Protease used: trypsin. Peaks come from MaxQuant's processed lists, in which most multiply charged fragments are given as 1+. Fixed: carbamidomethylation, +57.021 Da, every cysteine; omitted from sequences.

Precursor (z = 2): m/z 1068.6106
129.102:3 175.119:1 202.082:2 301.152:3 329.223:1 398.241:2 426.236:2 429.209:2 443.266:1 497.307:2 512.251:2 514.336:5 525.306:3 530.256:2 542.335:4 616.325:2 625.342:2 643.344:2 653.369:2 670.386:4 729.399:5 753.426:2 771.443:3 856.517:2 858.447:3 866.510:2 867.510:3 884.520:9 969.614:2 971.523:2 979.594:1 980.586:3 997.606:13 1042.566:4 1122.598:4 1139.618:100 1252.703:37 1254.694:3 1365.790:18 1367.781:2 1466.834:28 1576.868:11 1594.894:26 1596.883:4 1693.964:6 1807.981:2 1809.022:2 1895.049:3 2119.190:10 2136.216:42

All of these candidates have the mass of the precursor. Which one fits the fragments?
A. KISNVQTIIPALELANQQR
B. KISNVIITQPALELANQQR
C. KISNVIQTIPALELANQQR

KISNVQTIIPALELANQQR, choice A.

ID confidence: 99%
Peak assignments: 175.119: y1, 202.082: int. SN, 301.152: int. SNV, 329.223: b3, 426.236: b4-17, 429.209: int. SNVQ, 443.266: b4, 514.336: a5, 525.306: b5-17, 542.335: b5, 616.325: y5, 653.369: b6-17, 670.386: b6, 729.399: y6, 753.426: b7-18, 771.443: b7, 858.447: y7, 866.510: b8-18, 867.510: b8-17, 884.520: b8, 969.614: a9, 971.523: y8, 979.594: b9-18, 980.586: b9-17, 997.606: b9, 1042.566: y9, 1122.598: y10-17, 1139.618: y10, 1252.703: y11, 1365.790: y12, 1466.834: y13, 1576.868: y14-18, 1594.894: y14, 1693.964: y15, 1807.981: y16, 1895.049: y17, 2136.216: p